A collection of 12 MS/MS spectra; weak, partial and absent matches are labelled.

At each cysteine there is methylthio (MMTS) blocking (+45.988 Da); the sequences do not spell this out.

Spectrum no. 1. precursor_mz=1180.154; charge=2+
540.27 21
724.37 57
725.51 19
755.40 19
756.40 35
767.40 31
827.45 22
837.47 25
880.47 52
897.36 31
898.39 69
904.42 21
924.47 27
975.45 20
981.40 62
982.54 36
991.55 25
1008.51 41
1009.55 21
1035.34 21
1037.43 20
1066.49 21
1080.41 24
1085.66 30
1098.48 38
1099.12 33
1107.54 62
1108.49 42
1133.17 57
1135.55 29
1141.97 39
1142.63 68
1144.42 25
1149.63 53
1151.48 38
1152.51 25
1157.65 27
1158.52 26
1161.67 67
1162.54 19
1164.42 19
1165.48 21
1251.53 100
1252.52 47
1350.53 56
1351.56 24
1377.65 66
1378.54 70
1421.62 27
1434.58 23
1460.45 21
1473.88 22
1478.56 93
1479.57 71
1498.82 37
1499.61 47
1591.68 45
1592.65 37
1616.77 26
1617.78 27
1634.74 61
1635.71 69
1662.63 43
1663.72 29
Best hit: no confident match

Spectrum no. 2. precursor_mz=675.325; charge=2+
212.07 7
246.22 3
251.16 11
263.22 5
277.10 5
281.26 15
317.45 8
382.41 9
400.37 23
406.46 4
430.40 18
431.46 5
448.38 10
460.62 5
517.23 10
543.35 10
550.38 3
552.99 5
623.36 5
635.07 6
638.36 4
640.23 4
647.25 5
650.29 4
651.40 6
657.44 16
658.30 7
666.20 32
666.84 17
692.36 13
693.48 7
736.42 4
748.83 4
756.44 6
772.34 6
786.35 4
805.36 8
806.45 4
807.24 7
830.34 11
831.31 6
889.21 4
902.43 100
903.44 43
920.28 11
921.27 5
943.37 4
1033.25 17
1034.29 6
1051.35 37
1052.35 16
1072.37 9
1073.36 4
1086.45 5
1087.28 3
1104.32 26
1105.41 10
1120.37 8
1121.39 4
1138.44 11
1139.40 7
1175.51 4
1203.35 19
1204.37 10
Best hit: unassigned

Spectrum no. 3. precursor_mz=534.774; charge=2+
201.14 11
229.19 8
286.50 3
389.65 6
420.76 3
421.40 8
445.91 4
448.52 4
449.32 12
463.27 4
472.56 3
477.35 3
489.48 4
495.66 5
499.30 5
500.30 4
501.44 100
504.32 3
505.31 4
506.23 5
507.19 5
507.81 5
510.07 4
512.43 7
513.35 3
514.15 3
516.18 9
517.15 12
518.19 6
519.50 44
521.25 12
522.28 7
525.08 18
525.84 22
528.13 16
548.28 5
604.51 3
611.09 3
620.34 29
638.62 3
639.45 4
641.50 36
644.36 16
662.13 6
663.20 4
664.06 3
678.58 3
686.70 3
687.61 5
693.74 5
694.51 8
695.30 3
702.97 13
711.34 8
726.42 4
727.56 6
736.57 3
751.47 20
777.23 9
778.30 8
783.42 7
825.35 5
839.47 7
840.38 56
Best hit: DIGYVDMKK
Confidence: 0.85
Alternatives: something else [0.15]
Chemical formula: C47H77N11O15S
Matched intensity: 25%
Order not fixed by the main ion series: D1-I2, D6-K9
Explained peaks: y7 at 840.38 | y5 at 620.34 | p-H2O^2+ at 525.84 | y4 at 521.25 | b4 at 449.32 | a2 at 201.14 | b2 at 229.19 | y6 at 783.42 | b5 at 548.28

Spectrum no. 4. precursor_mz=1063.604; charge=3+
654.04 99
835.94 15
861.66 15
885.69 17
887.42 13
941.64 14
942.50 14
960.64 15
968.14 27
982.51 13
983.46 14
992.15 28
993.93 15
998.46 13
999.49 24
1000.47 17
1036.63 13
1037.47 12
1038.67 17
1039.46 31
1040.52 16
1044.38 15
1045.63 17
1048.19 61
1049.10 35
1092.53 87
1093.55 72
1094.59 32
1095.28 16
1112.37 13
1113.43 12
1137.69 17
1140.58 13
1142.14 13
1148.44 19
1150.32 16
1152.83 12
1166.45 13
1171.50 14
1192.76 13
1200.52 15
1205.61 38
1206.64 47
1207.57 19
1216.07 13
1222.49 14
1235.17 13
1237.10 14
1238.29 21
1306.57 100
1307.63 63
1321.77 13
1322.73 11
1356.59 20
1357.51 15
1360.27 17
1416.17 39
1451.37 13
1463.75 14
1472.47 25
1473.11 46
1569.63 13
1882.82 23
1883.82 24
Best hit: unassigned

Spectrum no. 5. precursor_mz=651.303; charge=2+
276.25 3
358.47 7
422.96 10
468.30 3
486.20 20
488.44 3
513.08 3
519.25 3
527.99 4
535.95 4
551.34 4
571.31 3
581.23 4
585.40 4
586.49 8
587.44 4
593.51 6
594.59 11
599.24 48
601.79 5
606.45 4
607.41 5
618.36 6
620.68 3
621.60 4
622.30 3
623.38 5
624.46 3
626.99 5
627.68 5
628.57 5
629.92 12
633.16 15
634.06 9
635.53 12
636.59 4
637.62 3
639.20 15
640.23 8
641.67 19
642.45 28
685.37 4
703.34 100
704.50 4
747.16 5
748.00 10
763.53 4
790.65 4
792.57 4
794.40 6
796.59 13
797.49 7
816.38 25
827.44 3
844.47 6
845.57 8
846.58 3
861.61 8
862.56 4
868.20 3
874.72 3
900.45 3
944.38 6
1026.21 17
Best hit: (ac)-ADEQLPSGWEK
Confidence: 0.95
Chemical formula: C57H84N14O21
Matched intensity: 42%
Order not fixed by the main ion series: A1-E3, P6-S7, G8-W9, E10-K11
Explained peaks: y6 at 703.34 | b5 at 599.24 | p-H2O^2+ at 642.45 | y7 at 816.38 | b4 at 486.20 | y8 at 944.38 | y6-H2O at 685.37 | y6 13C at 704.50 | b5-H2O at 581.23 | y4 at 519.25 | y2 at 276.25

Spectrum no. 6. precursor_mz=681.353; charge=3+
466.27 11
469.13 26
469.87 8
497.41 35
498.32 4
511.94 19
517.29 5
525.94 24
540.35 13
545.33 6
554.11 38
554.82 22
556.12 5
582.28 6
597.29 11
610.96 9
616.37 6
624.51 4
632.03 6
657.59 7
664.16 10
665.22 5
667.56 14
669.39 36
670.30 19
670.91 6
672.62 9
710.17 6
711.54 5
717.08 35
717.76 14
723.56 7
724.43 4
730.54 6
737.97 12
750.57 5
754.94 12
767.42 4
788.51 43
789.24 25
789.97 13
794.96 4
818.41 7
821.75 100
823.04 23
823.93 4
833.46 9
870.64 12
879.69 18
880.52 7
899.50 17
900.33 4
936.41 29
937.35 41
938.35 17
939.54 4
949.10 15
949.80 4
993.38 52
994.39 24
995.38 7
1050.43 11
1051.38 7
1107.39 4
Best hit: no reliable match

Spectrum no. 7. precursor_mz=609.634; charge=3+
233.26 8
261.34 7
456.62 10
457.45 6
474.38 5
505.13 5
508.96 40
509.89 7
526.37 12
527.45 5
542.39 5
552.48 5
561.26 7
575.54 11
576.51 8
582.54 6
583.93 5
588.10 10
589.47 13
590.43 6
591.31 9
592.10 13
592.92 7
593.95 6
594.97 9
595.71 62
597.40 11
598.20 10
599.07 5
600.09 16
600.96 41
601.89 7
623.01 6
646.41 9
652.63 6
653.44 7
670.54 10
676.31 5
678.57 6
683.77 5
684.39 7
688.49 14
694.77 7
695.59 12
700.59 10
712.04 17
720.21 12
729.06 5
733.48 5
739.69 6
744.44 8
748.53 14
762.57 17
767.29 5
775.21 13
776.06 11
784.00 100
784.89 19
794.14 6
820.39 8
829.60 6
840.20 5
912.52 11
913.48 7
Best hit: none found

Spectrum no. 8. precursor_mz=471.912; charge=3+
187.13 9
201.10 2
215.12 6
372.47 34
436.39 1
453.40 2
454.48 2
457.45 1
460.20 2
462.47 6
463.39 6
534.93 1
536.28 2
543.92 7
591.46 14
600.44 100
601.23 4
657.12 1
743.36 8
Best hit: TILYEEHMIHK
Confidence: 0.80
Alternatives: something else [0.20]
Explained peaks: y9^2+ at 600.44 | y9-H2O^2+ at 591.46 | a2 at 187.13 | y8^2+ at 543.92 | y7^2+ at 462.47 | b2 at 215.12

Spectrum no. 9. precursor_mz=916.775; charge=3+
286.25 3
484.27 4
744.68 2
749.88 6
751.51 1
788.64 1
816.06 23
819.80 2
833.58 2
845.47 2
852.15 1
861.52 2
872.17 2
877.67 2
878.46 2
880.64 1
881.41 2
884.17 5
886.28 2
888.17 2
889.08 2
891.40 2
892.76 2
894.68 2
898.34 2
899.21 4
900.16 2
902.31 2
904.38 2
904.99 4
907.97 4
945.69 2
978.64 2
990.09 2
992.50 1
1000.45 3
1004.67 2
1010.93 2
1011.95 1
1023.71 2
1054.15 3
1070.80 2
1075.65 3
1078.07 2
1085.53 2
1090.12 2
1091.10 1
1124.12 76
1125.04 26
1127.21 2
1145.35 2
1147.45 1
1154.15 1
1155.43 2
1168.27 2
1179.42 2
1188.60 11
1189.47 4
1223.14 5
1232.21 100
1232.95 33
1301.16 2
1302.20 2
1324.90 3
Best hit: VWSEPEMIEASAYEFVETDKFLK
Confidence: 0.99
Chemical formula: C127H186N26O40S
Matched intensity: 52%
Order not fixed by the main ion series: V1-W2, M7-K23
Explained peaks: y21^2+ at 1232.21 | y19^2+ at 1124.12 | y20^2+ at 1188.60 | y19^3+ at 749.88 | y21-H2O^2+ at 1223.14 | b4-H2O at 484.27 | y18^2+ at 1075.65 | b2 at 286.25 | y17^2+ at 1010.93

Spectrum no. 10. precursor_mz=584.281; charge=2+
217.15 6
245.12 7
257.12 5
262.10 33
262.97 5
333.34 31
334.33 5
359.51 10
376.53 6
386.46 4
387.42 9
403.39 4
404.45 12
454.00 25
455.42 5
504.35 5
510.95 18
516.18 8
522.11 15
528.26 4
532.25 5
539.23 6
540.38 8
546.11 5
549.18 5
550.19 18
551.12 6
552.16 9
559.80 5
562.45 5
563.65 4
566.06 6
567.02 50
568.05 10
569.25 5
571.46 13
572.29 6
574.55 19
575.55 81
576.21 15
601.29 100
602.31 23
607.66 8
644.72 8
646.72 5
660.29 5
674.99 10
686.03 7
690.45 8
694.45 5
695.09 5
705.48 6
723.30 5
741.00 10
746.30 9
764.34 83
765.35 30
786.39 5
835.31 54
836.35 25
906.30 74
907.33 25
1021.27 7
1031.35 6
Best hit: FNAAYPYGHK
Confidence: 0.95
Chemical formula: C56H74N14O14
Matched intensity: 70%
Order not fixed by the main ion series: Y7-H9
Explained peaks: y5 at 601.29 | y6 at 764.34 | p-H2O^2+ at 575.55 | y8 at 906.30 | y7 at 835.31 | b5 at 567.02 | b2 at 262.10 | b3 at 333.34 | y6 13C at 765.35 | y8 13C at 907.33 | y7 13C at 836.35 | y8^2+ at 454.00 | y5 13C at 602.31 | y9^2+ at 510.95 | b5-NH3 at 550.19 | b5 13C at 568.05 | b2-NH3 at 245.12 | b9 at 1021.27 | a5 at 539.23 | b5-NH3 13C at 551.12 | y4 at 504.35 | b5-H2O at 549.18

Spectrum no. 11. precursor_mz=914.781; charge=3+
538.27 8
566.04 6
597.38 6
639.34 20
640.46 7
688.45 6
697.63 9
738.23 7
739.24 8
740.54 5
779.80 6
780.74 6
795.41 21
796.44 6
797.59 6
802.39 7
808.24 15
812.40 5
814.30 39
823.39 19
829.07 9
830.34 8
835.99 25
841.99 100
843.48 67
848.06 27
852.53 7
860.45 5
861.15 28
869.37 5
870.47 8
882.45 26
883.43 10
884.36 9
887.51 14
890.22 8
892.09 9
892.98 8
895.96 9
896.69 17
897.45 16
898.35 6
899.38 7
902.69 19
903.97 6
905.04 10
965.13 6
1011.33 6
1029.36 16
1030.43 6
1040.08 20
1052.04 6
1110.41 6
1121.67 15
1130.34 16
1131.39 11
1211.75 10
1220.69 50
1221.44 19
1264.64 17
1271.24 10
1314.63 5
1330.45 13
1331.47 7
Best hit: no peptide assigned

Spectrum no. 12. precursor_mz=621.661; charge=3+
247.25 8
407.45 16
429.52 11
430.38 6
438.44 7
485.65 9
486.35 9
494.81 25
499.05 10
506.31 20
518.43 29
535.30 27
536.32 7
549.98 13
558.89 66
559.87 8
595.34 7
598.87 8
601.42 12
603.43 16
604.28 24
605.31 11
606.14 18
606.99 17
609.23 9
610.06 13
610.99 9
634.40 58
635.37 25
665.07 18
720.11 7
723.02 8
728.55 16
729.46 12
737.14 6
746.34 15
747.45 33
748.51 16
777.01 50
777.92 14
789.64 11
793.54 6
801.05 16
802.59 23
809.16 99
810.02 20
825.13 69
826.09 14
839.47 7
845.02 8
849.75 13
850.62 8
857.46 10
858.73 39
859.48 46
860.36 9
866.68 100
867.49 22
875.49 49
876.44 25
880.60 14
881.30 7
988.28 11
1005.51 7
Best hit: NAM(ox)KKASQLEEIESLR
Confidence: 0.30
Alternatives: something else [0.70]
Explained peaks: y9^2+ at 558.89 | y7 or b8 at 875.49 | b7 at 747.45 | y8^2+ or b9^2+ at 494.81 | b7 13C at 748.51 | y6 at 746.34 | y7-H2O or b8-H2O at 857.46 | b15^2+ at 845.02 | y14^2+ at 839.47

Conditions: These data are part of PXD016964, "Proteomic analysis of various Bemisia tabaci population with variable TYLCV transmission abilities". Species of origin: Bemisia tabaci. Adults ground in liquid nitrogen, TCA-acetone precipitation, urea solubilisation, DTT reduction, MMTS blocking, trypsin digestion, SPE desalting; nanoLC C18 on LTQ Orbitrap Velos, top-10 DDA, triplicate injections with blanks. Experimental condition: material: whole adult insects; medium: cotton seedlings. Proteolytic enzyme: trypsin. Run on LTQ Orbitrap Velos. Low-resolution MS/MS; allow 0.5 m/z on fragment masses.